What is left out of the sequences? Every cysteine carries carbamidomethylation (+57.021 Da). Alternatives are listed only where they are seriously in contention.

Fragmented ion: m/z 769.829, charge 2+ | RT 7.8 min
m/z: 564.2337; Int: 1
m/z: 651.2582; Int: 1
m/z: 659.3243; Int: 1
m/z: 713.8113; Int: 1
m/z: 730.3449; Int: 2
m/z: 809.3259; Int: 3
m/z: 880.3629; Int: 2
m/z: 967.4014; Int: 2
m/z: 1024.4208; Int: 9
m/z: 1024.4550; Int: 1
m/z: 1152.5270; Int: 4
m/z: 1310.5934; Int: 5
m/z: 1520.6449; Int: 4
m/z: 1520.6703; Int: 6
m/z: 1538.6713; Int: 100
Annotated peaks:
* 564.2337 = y4
* 651.2582 = y5
* 730.3449 = b8
* 809.3259 = y7
* 880.3629 = y8
* 967.4014 = y9
* 1024.4208 = y10
* 1152.5270 = y11
* 1310.5934 = y13
* 1538.6713 = parent
Possible peptides:
- [+42.0106]-ADTGKGSASASCNDR, 0.99
Molecular formula: C57H95N21O27S; Calculated monoisotopic mass: 1537.6427 Da; Matched intensity: 91%; Bonds covered: 8 of 14; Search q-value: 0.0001; Neutral mass: 1537.643 Da; Residues the ladder does not order: A1-D2, T3-G4, S9-A10, C12-R15

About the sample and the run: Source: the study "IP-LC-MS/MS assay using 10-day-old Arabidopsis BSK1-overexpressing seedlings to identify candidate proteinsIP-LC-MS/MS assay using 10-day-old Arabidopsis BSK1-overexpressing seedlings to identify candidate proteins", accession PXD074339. The sample originates from Arabidopsis thaliana. Digestion: trypsin. Instrument and fragmentation method: timsTOF Pro, CID.